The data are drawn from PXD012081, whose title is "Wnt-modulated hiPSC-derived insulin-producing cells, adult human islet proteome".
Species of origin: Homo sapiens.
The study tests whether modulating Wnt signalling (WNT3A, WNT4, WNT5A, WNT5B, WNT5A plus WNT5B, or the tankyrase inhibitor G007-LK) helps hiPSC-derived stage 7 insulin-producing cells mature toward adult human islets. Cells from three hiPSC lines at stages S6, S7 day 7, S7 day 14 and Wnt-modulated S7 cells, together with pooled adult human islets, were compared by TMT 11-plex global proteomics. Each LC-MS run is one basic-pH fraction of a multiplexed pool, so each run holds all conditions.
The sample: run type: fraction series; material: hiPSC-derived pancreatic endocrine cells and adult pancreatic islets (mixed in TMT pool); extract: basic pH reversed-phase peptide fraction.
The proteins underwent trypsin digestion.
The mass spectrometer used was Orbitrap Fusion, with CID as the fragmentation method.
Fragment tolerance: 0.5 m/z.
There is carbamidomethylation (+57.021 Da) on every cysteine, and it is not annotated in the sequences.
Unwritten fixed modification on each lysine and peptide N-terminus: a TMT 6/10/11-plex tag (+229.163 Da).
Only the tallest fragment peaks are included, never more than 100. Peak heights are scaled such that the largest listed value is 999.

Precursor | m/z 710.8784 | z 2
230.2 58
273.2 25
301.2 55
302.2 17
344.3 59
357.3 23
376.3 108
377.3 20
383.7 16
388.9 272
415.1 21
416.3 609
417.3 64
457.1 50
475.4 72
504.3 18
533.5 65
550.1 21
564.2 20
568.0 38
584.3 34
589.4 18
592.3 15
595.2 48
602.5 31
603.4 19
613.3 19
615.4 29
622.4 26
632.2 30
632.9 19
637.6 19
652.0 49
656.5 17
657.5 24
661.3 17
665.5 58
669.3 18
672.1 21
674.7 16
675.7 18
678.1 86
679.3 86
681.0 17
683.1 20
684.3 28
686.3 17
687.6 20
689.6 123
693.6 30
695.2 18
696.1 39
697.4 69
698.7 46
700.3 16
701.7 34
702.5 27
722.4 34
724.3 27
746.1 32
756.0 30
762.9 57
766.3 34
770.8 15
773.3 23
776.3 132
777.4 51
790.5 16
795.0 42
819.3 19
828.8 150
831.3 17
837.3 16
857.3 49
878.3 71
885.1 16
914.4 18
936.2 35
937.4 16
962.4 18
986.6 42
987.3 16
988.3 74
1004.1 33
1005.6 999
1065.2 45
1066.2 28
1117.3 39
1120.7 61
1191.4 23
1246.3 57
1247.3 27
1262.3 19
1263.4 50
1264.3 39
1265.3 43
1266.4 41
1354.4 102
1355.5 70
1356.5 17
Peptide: ADPALCFLER
Estimated probability: 0.99
Mods: only the fixed ones; Calculated mass: 1419.7383 Da; Intensity explained: 37%; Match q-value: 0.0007; Neutral mass: 1419.742 Da; Stretches of unproven order: P3-A4, L8-R10
Marked peaks:
273.2  a1
301.2  b1
416.3  b2
417.3  y3
564.2  y4
584.3  b4
679.3  b5-H2O
697.4  b5
986.6  b7-H2O
1005.6  y8
1120.7  y9